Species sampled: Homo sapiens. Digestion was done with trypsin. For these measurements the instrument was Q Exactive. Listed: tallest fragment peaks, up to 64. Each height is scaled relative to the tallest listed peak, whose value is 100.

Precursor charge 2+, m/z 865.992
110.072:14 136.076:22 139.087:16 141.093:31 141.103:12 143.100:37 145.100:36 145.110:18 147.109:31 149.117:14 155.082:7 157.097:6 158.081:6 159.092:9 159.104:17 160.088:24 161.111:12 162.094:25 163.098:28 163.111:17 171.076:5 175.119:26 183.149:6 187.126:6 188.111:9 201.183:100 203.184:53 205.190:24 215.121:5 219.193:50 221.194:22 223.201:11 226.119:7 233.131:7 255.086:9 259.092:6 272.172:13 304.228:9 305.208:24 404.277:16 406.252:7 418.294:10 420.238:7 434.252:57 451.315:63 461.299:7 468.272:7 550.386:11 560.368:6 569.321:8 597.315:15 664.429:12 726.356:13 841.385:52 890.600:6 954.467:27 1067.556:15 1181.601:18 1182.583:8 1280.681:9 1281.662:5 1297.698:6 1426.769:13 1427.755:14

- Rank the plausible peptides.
  - [iTRAQ8plex]-EYQ[Deamidated]DLLNVK[iTRAQ8plex]	0.99

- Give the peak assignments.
  136.076 → Y immonium
434.252 → b1
451.315 → y1
550.386 → y2
569.321 → a2
597.315 → b2
664.429 → y3
726.356 → b3
841.385 → b4
890.600 → y5
954.467 → b5
1067.556 → b6
1181.601 → b7
1280.681 → b8